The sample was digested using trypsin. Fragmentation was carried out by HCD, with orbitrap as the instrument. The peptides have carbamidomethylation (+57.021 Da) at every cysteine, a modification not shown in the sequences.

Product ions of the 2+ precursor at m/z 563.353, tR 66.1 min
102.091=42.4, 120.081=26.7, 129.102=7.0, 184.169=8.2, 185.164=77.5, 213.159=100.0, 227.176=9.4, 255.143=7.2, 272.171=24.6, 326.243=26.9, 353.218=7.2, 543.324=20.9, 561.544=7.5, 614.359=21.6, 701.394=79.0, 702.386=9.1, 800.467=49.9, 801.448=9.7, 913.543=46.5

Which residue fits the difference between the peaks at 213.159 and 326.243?
Between the peaks lies a gap of 113.084, matching leucine or isoleucine (L/I), for which the residue mass is 113.084.

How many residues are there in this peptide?
11 residues in total.

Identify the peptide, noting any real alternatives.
{"VLLVSAGTIPR": "99%"}

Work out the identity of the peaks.
y2 (272.171), y5 (543.324), y6 (614.359), y7 (701.394), y8 (800.467), y9 (913.543), b2 (213.159), b3 (326.243), y2-NH3 (255.143), a2 (185.164), internal LL (227.176)